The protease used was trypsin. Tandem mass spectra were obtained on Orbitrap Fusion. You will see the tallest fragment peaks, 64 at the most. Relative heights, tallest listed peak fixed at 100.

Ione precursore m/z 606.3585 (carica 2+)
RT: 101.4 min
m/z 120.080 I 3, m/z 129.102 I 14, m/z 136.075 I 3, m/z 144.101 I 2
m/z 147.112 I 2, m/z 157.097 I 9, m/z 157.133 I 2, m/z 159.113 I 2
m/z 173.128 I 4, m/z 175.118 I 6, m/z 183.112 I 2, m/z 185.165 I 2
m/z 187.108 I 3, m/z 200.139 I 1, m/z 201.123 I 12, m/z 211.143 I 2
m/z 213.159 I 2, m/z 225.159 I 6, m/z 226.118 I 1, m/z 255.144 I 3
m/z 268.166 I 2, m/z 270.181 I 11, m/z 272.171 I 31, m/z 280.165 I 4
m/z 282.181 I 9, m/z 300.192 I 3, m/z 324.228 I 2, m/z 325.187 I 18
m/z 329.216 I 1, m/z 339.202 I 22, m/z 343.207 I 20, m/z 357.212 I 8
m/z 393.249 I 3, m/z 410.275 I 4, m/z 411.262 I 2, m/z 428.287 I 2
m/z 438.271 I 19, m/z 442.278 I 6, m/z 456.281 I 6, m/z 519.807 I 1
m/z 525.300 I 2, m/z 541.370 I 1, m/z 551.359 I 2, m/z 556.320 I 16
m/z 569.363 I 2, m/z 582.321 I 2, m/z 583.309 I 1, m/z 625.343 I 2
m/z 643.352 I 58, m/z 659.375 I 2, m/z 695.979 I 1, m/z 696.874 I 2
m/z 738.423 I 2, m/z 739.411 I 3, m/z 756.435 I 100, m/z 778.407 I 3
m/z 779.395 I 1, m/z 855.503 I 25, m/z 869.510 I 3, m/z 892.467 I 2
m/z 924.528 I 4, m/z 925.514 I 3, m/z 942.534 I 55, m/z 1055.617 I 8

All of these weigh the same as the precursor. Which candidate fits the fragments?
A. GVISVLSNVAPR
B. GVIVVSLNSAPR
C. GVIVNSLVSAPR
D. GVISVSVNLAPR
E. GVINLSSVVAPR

The answer is A, GVISVLSNVAPR. How many b and y ions match? 16 for A, 8 for B, 8 for C, 12 for D and 9 for E.

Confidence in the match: near certain
Marked peaks: 175.118 y1; 272.171 y2; 343.207 y3; 442.278 y4; 556.320 y5; 643.352 y6; 756.435 y7; 855.503 y8; 942.534 y9; 1055.617 y10; 157.097 b2; 270.181 b3; 357.212 b4; 456.281 b5; 569.363 b6; 869.510 b9; 255.144 y2-NH3; 625.343 y6-H2O; 738.423 y7-H2O; 739.411 y7-NH3; 924.528 y9-H2O; 925.514 y9-NH3; 339.202 b4-H2O; 438.271 b5-H2O; 551.359 b6-H2O; 129.102 a2; 329.216 a4; 428.287 a5; 541.370 a6; 159.113 int SV-CO; 173.128 int IS-CO; 183.112 int IS-H2O; 185.165 int VI-CO; 187.108 int SV; 201.123 int IS; 213.159 int VI; 268.166 int VAP; 282.181 int VIS-H2O; 300.192 int VIS